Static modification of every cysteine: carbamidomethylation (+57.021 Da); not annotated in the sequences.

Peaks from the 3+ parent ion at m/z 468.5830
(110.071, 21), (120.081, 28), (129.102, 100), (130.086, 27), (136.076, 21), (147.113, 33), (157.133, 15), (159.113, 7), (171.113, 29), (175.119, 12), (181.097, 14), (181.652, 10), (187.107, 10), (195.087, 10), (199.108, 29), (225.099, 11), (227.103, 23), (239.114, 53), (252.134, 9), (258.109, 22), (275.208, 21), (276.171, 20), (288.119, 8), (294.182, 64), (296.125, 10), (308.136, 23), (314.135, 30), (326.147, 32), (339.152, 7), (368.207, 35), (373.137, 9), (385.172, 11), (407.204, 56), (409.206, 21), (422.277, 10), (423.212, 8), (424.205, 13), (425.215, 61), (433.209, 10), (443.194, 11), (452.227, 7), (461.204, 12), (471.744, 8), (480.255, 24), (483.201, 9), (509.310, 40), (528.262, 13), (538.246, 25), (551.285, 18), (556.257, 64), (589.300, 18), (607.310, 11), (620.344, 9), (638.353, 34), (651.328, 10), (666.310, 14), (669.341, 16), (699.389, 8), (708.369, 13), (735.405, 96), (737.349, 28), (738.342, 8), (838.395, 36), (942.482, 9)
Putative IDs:
- THSVMLPESFKK (very strong, 99%)
Mods: none
Calculated monoisotopic mass: 1402.7279 Da
Mass error: -0.5 ppm
Explained intensity: 66%
From protein: Broad-specificity linear acyl-CoA dehydrogenase FadE5 (fadE5, O53666)
Protein positions: 71-82
Precursor neutral mass: 1402.727 Da
Fragment matches:
| m/z | ion |
|---|---|
| 110.071 | imm H |
| 120.081 | imm F |
| 129.102 | y1-H2O+ |
| 130.086 | y1-NH3+ |
| 147.113 | y1+ |
| 159.113 | SV-CO internal |
| 187.107 | SV internal |
| 199.108 | PE-CO internal |
| 225.099 | HS internal |
| 227.103 | PE internal |
| 239.114 | b2+ |
| 275.208 | y2+ |
| 276.171 | FK internal |
| 296.125 | PES-H2O internal |
| 308.136 | b3-H2O+ |
| 314.135 | PES internal |
| 326.147 | b3+ |
| 368.207 | y6++ |
| 407.204 | b4-H2O+ |
| 422.277 | y3+ |
| 425.215 | b4+ |
| 461.204 | PESF internal |
| 509.310 | y4+ |
| 528.262 | a5+ |
| 538.246 | b5-H2O+ |
| 556.257 | b5+ |
| 589.300 | PESFK internal |
| 620.344 | y5-H2O+ |
| 638.353 | y5+ |
| 651.328 | b6-H2O+ |
| 669.341 | b6+ |
| 735.405 | y6+ |

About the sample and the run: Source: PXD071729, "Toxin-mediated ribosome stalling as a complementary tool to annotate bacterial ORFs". The sample was prepared from Mycobacterium tuberculosis H37Rv. Digest: trypsin. Instrument used: Orbitrap Eclipse.